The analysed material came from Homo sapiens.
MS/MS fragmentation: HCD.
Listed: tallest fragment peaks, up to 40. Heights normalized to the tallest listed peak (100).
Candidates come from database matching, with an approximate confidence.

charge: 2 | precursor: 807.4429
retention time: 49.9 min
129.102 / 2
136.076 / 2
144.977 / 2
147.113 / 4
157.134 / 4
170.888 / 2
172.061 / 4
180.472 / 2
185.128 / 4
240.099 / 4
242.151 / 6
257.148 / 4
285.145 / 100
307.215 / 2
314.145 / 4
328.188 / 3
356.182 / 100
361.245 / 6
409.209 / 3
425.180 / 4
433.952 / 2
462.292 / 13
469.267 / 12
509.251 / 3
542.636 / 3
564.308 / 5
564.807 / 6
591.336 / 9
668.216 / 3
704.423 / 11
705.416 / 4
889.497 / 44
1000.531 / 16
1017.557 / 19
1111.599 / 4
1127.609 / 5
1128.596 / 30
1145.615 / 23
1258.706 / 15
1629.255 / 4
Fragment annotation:
147.113,y1 +K
361.245,y3 +TL
462.292,y4 +T
591.336,y5 +E
704.423,y6 +L
889.497,y8 +GQ
1017.557,y9 +Q
1145.615,y10 +Q
1258.706,y11 +I
172.061,b1 +[Acetyl]-E
285.145,b2 +L
356.182,b3 +A
469.267,b4 +I
129.102,y1-H2O
1000.531,y9-NH3
1127.609,y10-H2O
1128.596,y10-NH3
564.308,y10-H2O++
257.148,a2
328.188,a3
157.134,internal-LA-CO
185.128,internal-LA
242.151,internal-IQ
314.145,internal-QQG
564.807,y10-H2O++ iso1
Peptide call: [Acetyl]-ELAIQQGQLETTLK (0.99)
Monoisotopic mass: 1612.8672 Da
Mass error: +2.5 ppm
Bond coverage: 11 of 13
Taxon: Homo sapiens
Neutral mass: 1612.871 Da